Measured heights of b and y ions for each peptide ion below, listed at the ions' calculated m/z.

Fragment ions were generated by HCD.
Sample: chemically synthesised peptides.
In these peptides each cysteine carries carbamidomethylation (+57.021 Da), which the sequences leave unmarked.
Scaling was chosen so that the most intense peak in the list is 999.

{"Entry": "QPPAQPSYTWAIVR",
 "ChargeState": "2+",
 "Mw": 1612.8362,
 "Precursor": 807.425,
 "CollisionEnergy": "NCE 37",
 "mz_array": [175.12, 274.19, 387.27, 394.21, 458.31, 644.39, 743.40, 745.44, 908.50, 995.53, 1092.58, 1220.64, 1291.68, 1388.73],
 "intensity_array": [313, 52, 54, 49, 70, 59, 44, 54, 63, 87, 999, 75, 72, 435],
 "annotation": ["y1", "y2", "y3", "b4", "y4", "y5", "y13++", "y6", "y7", "y8", "y9", "y10", "y11", "y12"]}

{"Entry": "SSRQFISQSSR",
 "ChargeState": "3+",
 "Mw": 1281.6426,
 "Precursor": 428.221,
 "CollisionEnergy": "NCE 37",
 "mz_array": [175.07, 175.12, 230.12, 262.15, 282.64, 303.65, 331.17, 349.18, 403.71, 459.23, 477.24, 554.80, 564.27, 598.31, 606.30, 677.36, 719.38, 806.42, 824.43],
 "intensity_array": [55, 214, 63, 78, 5, 16, 268, 322, 7, 396, 207, 6, 999, 21, 518, 51, 53, 8, 10],
 "annotation": ["b2", "y1", "b4++", "y2", "y5++", "b5++", "b3", "y3", "b7++", "b4", "y4", "y9++", "y5", "y10++", "b5", "y6", "b6", "b7", "y7"]}

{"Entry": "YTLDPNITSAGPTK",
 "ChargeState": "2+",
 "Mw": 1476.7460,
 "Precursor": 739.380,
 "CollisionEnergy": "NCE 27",
 "mz_array": [147.11, 265.12, 345.21, 378.20, 402.23, 473.27, 493.27, 550.78, 560.30, 590.28, 607.32, 657.85, 661.35, 704.33, 774.44, 817.41, 888.48, 918.46, 985.53, 1100.56, 1133.55, 1213.64, 1314.69],
 "intensity_array": [11, 373, 23, 15, 67, 33, 294, 65, 61, 5, 30, 24, 171, 6, 48, 24, 50, 6, 999, 359, 6, 281, 33],
 "annotation": ["y1", "b2", "y3", "b3", "y4", "y5", "y10++", "y11++", "y6", "b5", "y12++", "y13++", "y7", "b6", "y8", "b7", "y9", "b8", "y10", "y11", "b11", "y12", "y13"]}

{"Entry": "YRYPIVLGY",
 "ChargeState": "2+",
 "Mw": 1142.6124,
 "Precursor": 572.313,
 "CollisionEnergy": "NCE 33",
 "mz_array": [182.08, 239.10, 290.65, 320.17, 347.19, 352.19, 396.72, 451.26, 453.27, 481.78, 483.24, 580.29, 661.39, 693.37, 792.44, 905.52, 962.55, 980.56],
 "intensity_array": [594, 621, 29, 64, 32, 106, 42, 8, 14, 8, 91, 12, 4, 470, 999, 459, 286, 9],
 "annotation": ["y1", "y2", "b4++", "b2", "b5++", "y3", "b6++", "y4", "b7++", "b8++", "b3", "b4", "y6", "b5", "b6", "b7", "b8", "y8"]}

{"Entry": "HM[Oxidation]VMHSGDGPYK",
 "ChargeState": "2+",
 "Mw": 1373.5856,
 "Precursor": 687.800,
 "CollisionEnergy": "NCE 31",
 "mz_array": [147.11, 285.10, 464.25, 515.21, 619.27, 723.33, 860.39, 911.35, 991.43, 1090.50, 1237.53],
 "intensity_array": [103, 570, 839, 153, 430, 394, 441, 231, 447, 999, 185],
 "annotation": ["y1", "b2", "y4", "b4", "y11++", "y7", "y8", "b8", "y9", "y10", "y11"]}

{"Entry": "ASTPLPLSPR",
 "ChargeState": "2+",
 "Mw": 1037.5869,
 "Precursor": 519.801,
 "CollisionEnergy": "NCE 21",
 "mz_array": [159.08, 260.12, 272.17, 285.17, 341.72, 357.18, 359.20, 390.24, 440.77, 470.26, 472.29, 484.28, 569.34, 680.40, 682.42, 767.43, 779.48, 880.53, 967.56],
 "intensity_array": [21, 44, 25, 81, 17, 4, 33, 999, 526, 78, 7, 11, 495, 7, 41, 6, 531, 25, 2],
 "annotation": ["b2", "b3", "y2", "y5++", "y6++", "b4", "y3", "y7++", "y8++", "b5", "y4", "y9++", "y5", "b7", "y6", "b8", "y7", "y8", "y9"]}

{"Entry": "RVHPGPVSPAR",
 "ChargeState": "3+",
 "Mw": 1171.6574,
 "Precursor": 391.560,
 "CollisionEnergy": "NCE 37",
 "mz_array": [175.12, 256.18, 274.16, 313.68, 343.21, 393.24, 430.24, 529.31, 547.31, 626.36, 683.38],
 "intensity_array": [423, 151, 148, 205, 275, 999, 516, 473, 300, 406, 538],
 "annotation": ["y1", "b2", "b5++", "y6++", "y3", "b3", "y4", "y5", "b5", "y6", "y7"]}

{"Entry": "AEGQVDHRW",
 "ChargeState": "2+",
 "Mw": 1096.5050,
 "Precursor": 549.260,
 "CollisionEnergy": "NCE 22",
 "mz_array": [201.09, 258.11, 361.20, 386.17, 420.71, 447.21, 449.22, 485.24, 498.26, 513.74, 600.26, 613.28, 712.35, 737.32, 840.41, 893.42, 897.43],
 "intensity_array": [216, 35, 106, 145, 55, 298, 999, 120, 285, 184, 105, 318, 260, 77, 18, 24, 253],
 "annotation": ["b2", "b3", "y2", "b4", "y6++", "b8++", "y7++", "b5", "y3", "y8++", "b6", "y4", "y5", "b7", "y6", "b8", "y7"]}

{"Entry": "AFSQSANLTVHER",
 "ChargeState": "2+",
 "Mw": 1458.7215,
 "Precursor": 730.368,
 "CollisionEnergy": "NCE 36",
 "mz_array": [175.12, 219.11, 304.16, 306.14, 441.22, 513.77, 521.24, 540.29, 641.34, 754.42, 868.46, 939.50, 1026.53, 1154.59, 1241.62],
 "intensity_array": [272, 507, 190, 101, 492, 23, 24, 246, 564, 368, 591, 512, 999, 182, 399],
 "annotation": ["y1", "b2", "y2", "b3", "y3", "y9++", "b5", "y4", "y5", "y6", "y7", "y8", "y9", "y10", "y11"]}

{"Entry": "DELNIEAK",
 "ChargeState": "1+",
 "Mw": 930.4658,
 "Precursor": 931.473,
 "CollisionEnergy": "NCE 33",
 "mz_array": [147.11, 218.15, 245.08, 347.19, 358.16, 460.28, 472.20, 574.32, 585.29, 687.40, 714.33, 785.37, 816.45],
 "intensity_array": [102, 290, 839, 409, 565, 317, 999, 227, 374, 158, 103, 43, 74],
 "annotation": ["y1", "y2", "b2", "y3", "b3", "y4", "b4", "y5", "b5", "y6", "b6", "b7", "y7"]}

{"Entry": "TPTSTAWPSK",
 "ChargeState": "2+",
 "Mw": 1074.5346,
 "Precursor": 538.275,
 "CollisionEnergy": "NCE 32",
 "mz_array": [147.11, 199.11, 234.14, 300.16, 331.20, 387.19, 487.75, 517.28, 559.27, 588.31, 689.36, 745.35, 776.39, 877.44, 974.49],
 "intensity_array": [205, 417, 137, 62, 999, 44, 690, 208, 50, 141, 166, 54, 466, 571, 90],
 "annotation": ["y1", "b2", "y2", "b3", "y3", "b4", "y9++", "y4", "b6", "y5", "y6", "b7", "y7", "y8", "y9"]}

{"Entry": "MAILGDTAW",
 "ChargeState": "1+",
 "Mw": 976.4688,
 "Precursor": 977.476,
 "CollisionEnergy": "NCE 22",
 "mz_array": [203.08, 205.10, 276.13, 316.17, 377.18, 429.25, 486.27, 492.21, 549.23, 601.30, 662.31, 702.35, 773.39, 775.40],
 "intensity_array": [32, 17, 22, 218, 17, 121, 80, 20, 153, 288, 462, 515, 999, 165],
 "annotation": ["b2", "y1", "y2", "b3", "y3", "b4", "b5", "y4", "y5", "b6", "y6", "b7", "b8", "y7"]}

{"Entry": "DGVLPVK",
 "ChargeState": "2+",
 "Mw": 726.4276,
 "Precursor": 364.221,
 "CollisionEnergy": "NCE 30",
 "mz_array": [147.11, 173.06, 228.66, 246.18, 272.12, 343.23, 385.21, 456.32, 482.26, 555.39, 612.41],
 "intensity_array": [383, 164, 33, 144, 166, 999, 17, 697, 16, 75, 70],
 "annotation": ["y1", "b2", "y4++", "y2", "b3", "y3", "b4", "y4", "b5", "y5", "y6"]}